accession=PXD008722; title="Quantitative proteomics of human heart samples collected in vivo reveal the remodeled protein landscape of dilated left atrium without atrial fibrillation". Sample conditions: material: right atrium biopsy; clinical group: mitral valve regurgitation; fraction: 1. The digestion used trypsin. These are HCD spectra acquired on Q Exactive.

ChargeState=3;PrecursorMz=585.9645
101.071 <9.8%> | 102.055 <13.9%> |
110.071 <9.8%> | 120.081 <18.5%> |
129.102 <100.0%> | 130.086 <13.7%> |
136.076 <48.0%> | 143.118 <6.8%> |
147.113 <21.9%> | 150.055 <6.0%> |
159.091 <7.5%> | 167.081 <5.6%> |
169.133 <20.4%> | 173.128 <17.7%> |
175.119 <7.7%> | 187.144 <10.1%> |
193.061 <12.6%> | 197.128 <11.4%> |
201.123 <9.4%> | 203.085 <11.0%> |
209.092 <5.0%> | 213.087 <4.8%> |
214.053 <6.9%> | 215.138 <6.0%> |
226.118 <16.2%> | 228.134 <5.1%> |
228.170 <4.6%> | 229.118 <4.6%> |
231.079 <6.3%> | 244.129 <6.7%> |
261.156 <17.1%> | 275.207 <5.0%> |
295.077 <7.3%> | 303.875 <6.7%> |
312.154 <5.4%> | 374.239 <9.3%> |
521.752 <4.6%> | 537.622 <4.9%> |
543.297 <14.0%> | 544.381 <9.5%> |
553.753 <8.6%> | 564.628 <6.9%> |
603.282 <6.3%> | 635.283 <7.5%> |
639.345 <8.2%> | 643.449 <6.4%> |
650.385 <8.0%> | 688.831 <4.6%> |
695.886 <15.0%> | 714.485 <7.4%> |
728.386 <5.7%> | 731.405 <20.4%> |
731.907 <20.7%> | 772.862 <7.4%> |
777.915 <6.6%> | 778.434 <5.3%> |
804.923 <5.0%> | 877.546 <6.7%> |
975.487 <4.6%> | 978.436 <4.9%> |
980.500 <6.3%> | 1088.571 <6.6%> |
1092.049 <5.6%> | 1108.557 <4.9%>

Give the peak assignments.
- y1 +K, 147.113
- y2 +N, 261.156
- y3 +L, 374.239
- y5 +YL, 650.385
- y10^2+, 639.345
- y11^2+ +L, 695.886
- y12^2+ +A, 731.405
- y13^2+ +M[Oxidation], 804.923
- b2 +M[Oxidation]M[Oxidation], 295.077
- b8, 978.436
- b9^2+ +Q, 553.753
- b10^2+ +Y, 635.283
- y1-H2O, 129.102
- y1-NH3, 130.086
- y2-NH3, 244.129
- b2-CH4SO, 231.079
- precursor-CH4SO^3+, 564.628
- Imm-Q, 101.071
- Imm-E, 102.055
- Imm-Y, 136.076
- y12^2+ M+1, 731.907

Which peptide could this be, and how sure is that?
M[Oxidation]M[Oxidation]ALDREVQYLLNK
Probability: 0.99
Competing matches: none